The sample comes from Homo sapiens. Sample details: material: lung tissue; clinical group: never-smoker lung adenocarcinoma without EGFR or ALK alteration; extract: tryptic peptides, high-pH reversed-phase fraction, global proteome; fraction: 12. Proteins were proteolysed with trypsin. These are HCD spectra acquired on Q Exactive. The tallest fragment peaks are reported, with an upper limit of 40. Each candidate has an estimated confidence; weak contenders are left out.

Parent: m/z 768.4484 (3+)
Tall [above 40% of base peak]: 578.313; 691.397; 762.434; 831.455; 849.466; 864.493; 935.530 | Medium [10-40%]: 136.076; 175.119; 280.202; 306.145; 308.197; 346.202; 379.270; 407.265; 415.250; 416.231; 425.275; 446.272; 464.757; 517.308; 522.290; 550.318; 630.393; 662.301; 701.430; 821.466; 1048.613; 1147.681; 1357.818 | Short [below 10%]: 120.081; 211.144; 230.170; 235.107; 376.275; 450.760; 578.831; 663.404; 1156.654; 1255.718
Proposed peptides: {"[TMT6plex]-ANYLASPPLVIAYAIAGTIR": "99%"}
Modifications: a TMT 6/10/11-plex tag on the N-terminus
Elemental formula: C105[13C]4H176N25[15N]O28
Theoretical neutral mass: 2302.3252 Da
Precursor mass error: -0.8 ppm
Cleavages seen: 15 of 19
From protein: Cytoplasmic aconitate hydratase (ACO1, P21399)
Protein positions: 548-567
Neutral mass: 2302.323 Da
Order not fixed by the main ion series: A1-N2, P8-L9, G17-I19
What each peak is:
136.076	Imm-Y
175.119	y1
211.144	internal PL
230.170	cleaved tag
235.107	internal AY
306.145	internal AYA
308.197	internal PPL
407.265	internal PPLV
415.250	b2
446.272	y4
517.308	y5
550.318	a3
578.313	b3
630.393	y6
663.404	a4
691.397	b4
701.430	y7
762.434	b5
821.466	a6
831.455	b6-H2O
849.466	b6
864.493	y8
935.530	y9
1048.613	y10
1147.681	y11
1156.654	b9
1255.718	b10
1357.818	y13